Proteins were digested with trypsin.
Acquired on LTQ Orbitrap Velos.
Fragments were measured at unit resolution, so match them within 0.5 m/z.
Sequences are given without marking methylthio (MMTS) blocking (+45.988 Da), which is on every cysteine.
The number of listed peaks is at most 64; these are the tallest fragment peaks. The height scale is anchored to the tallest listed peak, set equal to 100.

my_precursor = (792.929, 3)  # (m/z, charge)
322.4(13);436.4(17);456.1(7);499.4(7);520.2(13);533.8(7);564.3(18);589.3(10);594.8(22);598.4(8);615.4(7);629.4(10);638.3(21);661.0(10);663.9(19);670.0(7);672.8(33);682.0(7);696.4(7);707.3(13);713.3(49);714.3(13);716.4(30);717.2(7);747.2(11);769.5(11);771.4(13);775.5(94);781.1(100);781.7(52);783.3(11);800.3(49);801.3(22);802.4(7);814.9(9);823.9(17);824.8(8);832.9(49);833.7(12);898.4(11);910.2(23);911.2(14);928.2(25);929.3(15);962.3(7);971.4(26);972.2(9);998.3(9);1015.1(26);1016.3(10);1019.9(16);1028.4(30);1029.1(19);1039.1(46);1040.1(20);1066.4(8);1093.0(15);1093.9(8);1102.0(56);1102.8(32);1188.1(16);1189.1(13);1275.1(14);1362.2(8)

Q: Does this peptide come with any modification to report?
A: No, there is none to report.

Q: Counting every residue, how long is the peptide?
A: 19 residues in total.

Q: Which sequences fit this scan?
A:
1. HECESDYECSSSQSCQNFR (99%)

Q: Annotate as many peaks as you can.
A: 436.4 y3, 564.3 y4, 713.3 y5, 800.3 y6, 928.2 y7, 1015.1 y8, 670.0 y11++, 747.2 b6, 910.2 b7, 1039.1 b8, 520.2 b8++, 1188.1 b9, 594.8 b9++, 1275.1 b10, 638.3 b10++, 1362.2 b11, 682.0 b11++, 832.9 b14++, 971.4 b16++, 1028.4 b17++, 1102.0 b18++, 783.3 y6-NH3, 998.3 y8-NH3, 629.4 b10-H2O++, 672.8 b11-H2O++, 716.4 b12-H2O++, 823.9 b14-H2O++, 898.4 b15-H2O++, 962.3 b16-H2O++, 1093.0 b18-H2O++, 714.3 y5 M+1, 801.3 y6 M+1, 911.2 b7 M+1, 929.3 y7 M+1, 1016.3 y8 M+1, 1040.1 b8 M+1, 1189.1 b9 M+1

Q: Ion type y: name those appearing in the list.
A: y3, y4, y5, y6, y7, y8 and y11.

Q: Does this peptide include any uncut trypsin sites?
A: None.

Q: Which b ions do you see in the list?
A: b6, b7, b8, b9, b10, b11, b14, b16, b17 and b18.